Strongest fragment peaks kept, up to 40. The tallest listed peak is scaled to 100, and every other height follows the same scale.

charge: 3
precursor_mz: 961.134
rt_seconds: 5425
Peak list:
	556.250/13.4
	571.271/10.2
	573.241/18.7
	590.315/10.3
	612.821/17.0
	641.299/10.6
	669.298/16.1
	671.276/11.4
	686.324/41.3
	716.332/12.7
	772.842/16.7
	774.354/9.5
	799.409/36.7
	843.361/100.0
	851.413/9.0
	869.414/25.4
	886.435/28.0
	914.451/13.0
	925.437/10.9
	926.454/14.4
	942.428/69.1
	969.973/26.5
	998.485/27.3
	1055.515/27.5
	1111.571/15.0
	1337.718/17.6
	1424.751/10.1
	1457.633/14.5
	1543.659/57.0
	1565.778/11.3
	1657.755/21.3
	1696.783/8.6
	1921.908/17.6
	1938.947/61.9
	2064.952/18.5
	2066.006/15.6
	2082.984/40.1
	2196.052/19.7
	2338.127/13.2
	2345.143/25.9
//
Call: NLC[Carbamidomethyl]ANLLSGPALLSC[Carbamidomethyl]QNLVATDSFM[Oxidation]R
Match confidence: high, 99%
Chemical formula: C121H201N35O40S3
Theoretical neutral mass: 2880.3932 Da
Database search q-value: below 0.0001
Assigned peaks:
* 556.250 = y4
* 573.241 = b5
* 669.298 = b6-NH3
* 671.276 = y5
* 686.324 = b6
* 772.842 = y13^2
* 799.409 = b7
* 843.361 = y7
* 869.414 = b8-NH3
* 886.435 = b8
* 942.428 = y8
* 969.973 = y17^2
* 998.485 = y18^2
* 1055.515 = y9
* 1337.718 = b13
* 1424.751 = b14
* 1457.633 = y12
* 1657.755 = y14
* 1921.908 = y17-NH3
* 1938.947 = y17
* 2064.952 = y19-H2O
* 2082.984 = y19
* 2196.052 = y20

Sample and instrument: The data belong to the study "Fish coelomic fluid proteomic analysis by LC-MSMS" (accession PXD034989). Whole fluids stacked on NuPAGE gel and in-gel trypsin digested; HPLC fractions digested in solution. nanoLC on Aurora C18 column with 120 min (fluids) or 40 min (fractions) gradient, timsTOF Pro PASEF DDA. The proteins were cleaved with trypsin. Instrument for these spectra: timsTOF Pro.